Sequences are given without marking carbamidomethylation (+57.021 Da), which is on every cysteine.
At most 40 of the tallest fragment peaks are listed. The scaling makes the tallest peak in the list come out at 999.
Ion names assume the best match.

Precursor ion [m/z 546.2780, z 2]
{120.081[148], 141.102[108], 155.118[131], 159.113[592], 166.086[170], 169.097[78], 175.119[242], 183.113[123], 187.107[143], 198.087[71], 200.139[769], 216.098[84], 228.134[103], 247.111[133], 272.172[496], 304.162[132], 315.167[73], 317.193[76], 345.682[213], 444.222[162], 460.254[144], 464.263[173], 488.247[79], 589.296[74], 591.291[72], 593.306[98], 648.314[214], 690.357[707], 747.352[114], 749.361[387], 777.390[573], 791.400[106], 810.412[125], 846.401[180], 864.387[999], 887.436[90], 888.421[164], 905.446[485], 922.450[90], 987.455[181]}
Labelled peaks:
| m/z | ion |
|---|---|
| 120.081 | Imm-F |
| 159.113 | a2 |
| 169.097 | b2-H2O |
| 175.119 | y1 |
| 187.107 | b2 |
| 198.087 | int(QS-H2O) |
| 200.139 | int(VQ-CO) |
| 216.098 | int(QS) |
| 228.134 | int(VQ) |
| 315.167 | b3 |
| 317.193 | y3 |
| 345.682 | y6++ |
| 444.222 | y8-H2O++ |
| 464.263 | y4 |
| 593.306 | y5 |
| 690.357 | y6 |
| 777.390 | y7 |
| 846.401 | b8 |
| 887.436 | y8-H2O |
| 888.421 | y8-NH3 |
| 905.446 | y8 |
Ranked matches:
- SVQSPEFAAR	0.99
Calculated monoisotopic mass: 1090.5407 Da
Explained intensity: 57%
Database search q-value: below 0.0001
Protein match: Probable enoyl-CoA hydratase EchA14 (echA14, P9WNN5)
Species: Mycobacterium tuberculosis
Measured neutral mass: 1090.541 Da
Residues the ladder does not order: S1-V2

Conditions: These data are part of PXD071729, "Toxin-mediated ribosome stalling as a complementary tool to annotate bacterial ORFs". Source species: Mycobacterium tuberculosis H37Rv. Enzyme used for proteolysis: trypsin. Mass spectrometer used: Orbitrap Eclipse.